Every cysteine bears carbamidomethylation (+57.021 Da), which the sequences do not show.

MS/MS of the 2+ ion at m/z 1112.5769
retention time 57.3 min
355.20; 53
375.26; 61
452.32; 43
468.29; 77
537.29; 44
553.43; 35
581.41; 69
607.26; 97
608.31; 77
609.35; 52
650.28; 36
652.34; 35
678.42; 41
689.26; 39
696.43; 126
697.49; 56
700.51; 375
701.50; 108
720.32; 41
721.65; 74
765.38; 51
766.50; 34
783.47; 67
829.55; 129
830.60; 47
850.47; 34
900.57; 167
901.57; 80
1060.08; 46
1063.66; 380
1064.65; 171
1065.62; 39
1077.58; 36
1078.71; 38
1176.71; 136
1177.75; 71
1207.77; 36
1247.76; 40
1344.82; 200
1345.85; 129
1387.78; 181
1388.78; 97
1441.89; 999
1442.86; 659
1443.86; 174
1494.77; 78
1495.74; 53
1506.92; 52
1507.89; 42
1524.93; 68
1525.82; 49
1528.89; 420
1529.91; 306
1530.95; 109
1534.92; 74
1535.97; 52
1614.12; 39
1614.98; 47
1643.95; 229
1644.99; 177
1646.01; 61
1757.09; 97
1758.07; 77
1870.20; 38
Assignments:
375.26 → y3 +SLR
700.51 → y6 +PLD
829.55 → y7 +E
900.57 → y8 +A
1063.66 → y9 +Y
1176.71 → y10 +L
1247.76 → y11 +A
1344.82 → y12 +P
1441.89 → y13 +P
721.65 → y13(2+)
1528.89 → y14 +S
1643.95 → y15 +D
1757.09 → y16 +L
1870.20 → y17 +L
355.20 → b3 +PQE
468.29 → b4 +L
581.41 → b5 +L
696.43 → b6 +D
783.47 → b7 +S
1524.93 → b14
678.42 → b6-H2O
765.38 → b7-H2O
1506.92 → b14-H2O
553.43 → a5
697.49 → b6 isotope
701.50 → y6 isotope
830.60 → y7 isotope
901.57 → y8 isotope
1064.65 → y9 isotope
1177.75 → y10 isotope
1345.85 → y12 isotope
1442.86 → y13 isotope
1525.82 → b14 isotope
1529.91 → y14 isotope
1644.99 → y15 isotope
1758.07 → y16 isotope
Candidate sequences:
- PQELLDSPPALYAEPLDSLR [very high, 99%]
Matched intensity: 77%
Bond coverage: 13 of 19
Protein: Docking protein 1 (DOK1, Q99704)
Protein positions: 285-304
Species: Homo sapiens
Specificity: one end was not made by the enzyme
Stretches of unproven order: P1-E3, P15-D17, S18-R20

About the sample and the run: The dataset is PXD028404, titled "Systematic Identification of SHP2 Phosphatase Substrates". This one is from Homo sapiens. Recorded for this sample: strain: HEK293 SHP2 knockout; material: cells; genotype: SHP2 C459S/D425A substrate-trapping mutant; treatment: EGF. enzyme=trypsin. Which instrument and fragmentation? LTQ Orbitrap Velos and CID. Low-resolution MS/MS; allow 0.5 m/z on fragment masses.